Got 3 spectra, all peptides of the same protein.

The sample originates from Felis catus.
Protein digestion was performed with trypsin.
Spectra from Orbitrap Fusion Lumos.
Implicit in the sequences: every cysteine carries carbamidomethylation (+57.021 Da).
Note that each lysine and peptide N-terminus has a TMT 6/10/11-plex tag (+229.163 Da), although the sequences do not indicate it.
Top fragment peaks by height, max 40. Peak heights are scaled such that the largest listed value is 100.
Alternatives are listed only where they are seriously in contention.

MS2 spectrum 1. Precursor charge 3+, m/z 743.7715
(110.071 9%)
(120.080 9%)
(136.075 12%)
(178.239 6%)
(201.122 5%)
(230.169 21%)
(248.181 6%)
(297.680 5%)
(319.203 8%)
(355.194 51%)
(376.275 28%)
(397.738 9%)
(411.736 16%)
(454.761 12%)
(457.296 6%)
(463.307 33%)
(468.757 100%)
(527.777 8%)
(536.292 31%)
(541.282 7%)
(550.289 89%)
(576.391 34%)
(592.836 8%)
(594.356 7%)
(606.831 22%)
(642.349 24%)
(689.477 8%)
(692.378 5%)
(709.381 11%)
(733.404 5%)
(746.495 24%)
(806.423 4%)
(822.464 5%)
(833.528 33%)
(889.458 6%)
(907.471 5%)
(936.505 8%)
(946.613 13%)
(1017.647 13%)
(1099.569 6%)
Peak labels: 376.28 y1 +K, 463.31 y2 +S, 576.39 y3 +L, 689.48 y4 +I, 746.50 y5 +G, 833.53 y6 +S, 946.61 y7 +L, 1017.65 y8 +A, 457.30 b3 +VAG, 594.36 b4 +H, 297.68 b4(2+), 709.38 b5 +D, 355.19 b5(2+), 822.46 b6 +I, 411.74 b6(2+), 936.51 b7 +N, 468.76 b7(2+), 1099.57 b8 +Y, 550.29 b8(2+), 606.83 b9(2+) +L, 642.35 b10(2+) +A, 541.28 b8-H2O(2+), 733.40 b12-H2O(2+), 201.12 internal LS, 110.07 imm(H), 136.08 imm(Y), 230.17 tag ion
Peptide candidates: {"VAGHDINYLALSGILSK": "99%"}

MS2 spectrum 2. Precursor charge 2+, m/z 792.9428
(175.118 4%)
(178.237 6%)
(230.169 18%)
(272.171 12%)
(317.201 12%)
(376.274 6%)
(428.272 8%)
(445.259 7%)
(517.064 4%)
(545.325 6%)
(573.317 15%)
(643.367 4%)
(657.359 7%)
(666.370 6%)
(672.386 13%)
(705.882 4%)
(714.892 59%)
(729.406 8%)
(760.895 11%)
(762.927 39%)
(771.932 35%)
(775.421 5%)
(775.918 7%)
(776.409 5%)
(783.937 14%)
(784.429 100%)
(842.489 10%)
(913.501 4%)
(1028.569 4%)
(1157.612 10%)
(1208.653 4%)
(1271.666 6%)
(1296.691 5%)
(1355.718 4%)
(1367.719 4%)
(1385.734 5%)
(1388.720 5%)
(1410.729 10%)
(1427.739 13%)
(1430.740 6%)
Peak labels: 175.12 y1 +R, 272.17 y2 +P, 428.27 y3 +R, 913.50 y7, 317.20 b1 +S, 445.26 b2 +Q, 573.32 b3 +Q, 672.39 b4 +V, 729.41 b5 +G, 842.49 b6 +L, 1028.57 b7 +W, 1157.61 b8 +E, 657.36 b9(2+) +R, 705.88 b10(2+) +P, 1296.69 b9-NH3, 545.33 a3, 783.94 precursor-H2O(2+), 784.43 precursor-NH3(2+), 230.17 tag ion
Peptide candidates: {"SQQVGLWERPR": "99%"}

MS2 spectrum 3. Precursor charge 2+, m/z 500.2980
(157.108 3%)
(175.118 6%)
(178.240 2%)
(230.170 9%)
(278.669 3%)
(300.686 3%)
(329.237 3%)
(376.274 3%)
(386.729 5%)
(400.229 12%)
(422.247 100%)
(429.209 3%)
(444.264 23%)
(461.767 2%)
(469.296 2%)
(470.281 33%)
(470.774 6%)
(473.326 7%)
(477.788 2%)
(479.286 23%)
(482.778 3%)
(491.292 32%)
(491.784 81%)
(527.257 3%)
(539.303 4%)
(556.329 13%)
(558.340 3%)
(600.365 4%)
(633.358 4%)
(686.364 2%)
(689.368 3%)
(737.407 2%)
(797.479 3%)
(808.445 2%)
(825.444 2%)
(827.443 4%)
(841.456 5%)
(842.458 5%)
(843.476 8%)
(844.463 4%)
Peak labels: 175.12 y1 +R, 400.23 y4 +PGA, 556.33 y5 +R, 278.67 y5(2+), 329.24 b1 +V, 444.26 b2 +D, 600.37 b3 +R, 157.11 y1-H2O, 539.30 y5-NH3, 737.41 b5-NH3, 808.45 b6-NH3, 491.29 precursor-H2O(2+), 491.78 precursor-NH3(2+), 230.17 tag ion
Peptide candidates: {"VDRPGAR": "90%"}

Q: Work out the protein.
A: Alpha-methylacyl-CoA racemase (SLC45A2, A0ABI7Y157).

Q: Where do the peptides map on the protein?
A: VDRPGAR (34-40), VAGHDINYLALSGILSK (119-135), SQQVGLWERPR (198-208).

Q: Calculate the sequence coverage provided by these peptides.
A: They cover 35 of 362 residues (10%).